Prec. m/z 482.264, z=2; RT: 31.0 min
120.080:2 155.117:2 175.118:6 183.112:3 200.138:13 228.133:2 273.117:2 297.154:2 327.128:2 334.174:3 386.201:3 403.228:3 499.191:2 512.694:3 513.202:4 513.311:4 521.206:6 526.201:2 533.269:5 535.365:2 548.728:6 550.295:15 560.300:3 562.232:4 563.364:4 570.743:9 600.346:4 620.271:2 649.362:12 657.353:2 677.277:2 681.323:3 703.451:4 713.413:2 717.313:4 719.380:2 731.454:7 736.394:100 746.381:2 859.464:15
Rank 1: NISVFLDR
Confidence: 99%
Modifications: none
Elemental formula: C43H70N12O13
Theoretical neutral mass: 962.5185 Da
Share of listed intensity explained: 63%
Backbone bonds with an ion: 5 of 7
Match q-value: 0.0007
From protein: RRM domain-containing protein (PPAR00522_LOCUS3053, A0A7S0YB34)
Neutral mass: 962.513 Da
Residues the ladder does not order: N1-I2, L6-D7
Identified fragments:
m/z 736.394: y6
m/z 550.295: y4
m/z 200.138: a2
m/z 649.362: y5
m/z 175.118: y1
m/z 533.269: y4-NH3
m/z 334.174: int. SVF
m/z 386.201: y3-NH3
m/z 403.228: y3
m/z 228.133: b2
m/z 297.154: b3-H2O
m/z 120.080: imm F
m/z 273.117: y2-NH3
m/z 657.353: b6-NH3

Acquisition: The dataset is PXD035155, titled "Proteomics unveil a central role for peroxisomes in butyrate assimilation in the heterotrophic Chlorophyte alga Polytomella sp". Species of origin: Polytomella sp. SAG 198.80. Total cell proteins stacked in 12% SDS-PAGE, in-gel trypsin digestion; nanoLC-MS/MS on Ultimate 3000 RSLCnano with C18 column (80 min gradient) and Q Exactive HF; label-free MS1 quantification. The sample: strain: SAG 198.80; material: cells; medium: HAP medium with acetate (1 gC/L); time: exponential growth phase. Proteins were subjected to digestion with trypsin. Spectra were acquired on Q Exactive HF.